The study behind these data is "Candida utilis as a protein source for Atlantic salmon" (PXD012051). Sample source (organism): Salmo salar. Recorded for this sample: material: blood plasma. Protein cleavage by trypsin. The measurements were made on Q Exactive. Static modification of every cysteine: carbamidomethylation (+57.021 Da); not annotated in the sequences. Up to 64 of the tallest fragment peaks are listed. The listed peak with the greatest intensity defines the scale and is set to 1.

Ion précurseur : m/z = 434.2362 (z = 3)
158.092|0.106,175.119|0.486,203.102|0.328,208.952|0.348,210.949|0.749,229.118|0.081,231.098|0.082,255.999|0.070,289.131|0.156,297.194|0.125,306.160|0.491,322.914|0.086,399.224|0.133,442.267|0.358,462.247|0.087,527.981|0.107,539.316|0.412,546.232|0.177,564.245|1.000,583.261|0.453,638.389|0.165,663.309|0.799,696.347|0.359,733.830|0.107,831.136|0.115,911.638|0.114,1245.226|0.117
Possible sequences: {"AKIEPVVEEMR": "near certain, 99%"}
Modified residues: none
Elemental formula: C56H97N15O18S
Backbone bonds with an ion: 6 of 10
Ion assignments:
y1-NH3+: 158.092
y1+: 175.119
internal VE: 229.118
y2-NH3+: 289.131
y2+: 306.160
b4+: 442.267
b5+: 539.316
y4-H2O+: 546.232
y4+: 564.245
b6+: 638.389
y5+: 663.309